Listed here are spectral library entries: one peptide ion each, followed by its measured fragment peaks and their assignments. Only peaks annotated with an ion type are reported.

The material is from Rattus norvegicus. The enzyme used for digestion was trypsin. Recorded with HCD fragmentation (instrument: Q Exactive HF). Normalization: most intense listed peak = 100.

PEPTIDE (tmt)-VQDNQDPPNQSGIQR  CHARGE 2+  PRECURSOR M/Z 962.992
175.119		5 = y1
230.170		8 = intact tag
301.243		4 = a1
329.240		11 = b1
457.301		4 = b2
572.324		15 = b3
686.370		3 = b4
814.425		4 = b5
912.439		4 = b6-NH3
929.454		83 = b6
954.479		6 = precursor-NH3++
979.495		6 = y9-NH3
996.524		100 = y9
1353.664		3 = y12
1354.656		3 = y12 M+1
ID confidence: 99%

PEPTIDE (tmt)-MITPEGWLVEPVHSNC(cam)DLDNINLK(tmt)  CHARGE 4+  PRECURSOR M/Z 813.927
110.072		7 = H immonium
159.092		62 = W immonium
200.140		9 = NI-CO internal
216.114		5 = GW-CO internal
228.135		6 = NI internal
229.119		8 = VE internal
230.078		5 = DN internal
230.170		19 = intact tag
244.109		7 = GW internal
284.125		5 = PEG internal
376.276		75 = y1
474.294		9 = b2
489.361		38 = y2
575.344		29 = b3
586.375		15 = y3-NH3
603.404		100 = y3
716.490		9 = y4
801.439		16 = b5
830.537		7 = y5
858.460		50 = b6
925.969		6 = y14-NH3++
934.482		6 = y14++
945.560		4 = y6
990.496		5 = y15-NH3++
1016.543		6 = a7
1040.028		4 = y16-NH3++
1040.512		5 = b16++
1044.541		31 = b7
1098.031		11 = b17++
1157.625		13 = b8
1212.089		10 = b19++
1256.696		6 = b9
1269.108		13 = b20++
1385.739		8 = b10
ID confidence: 99%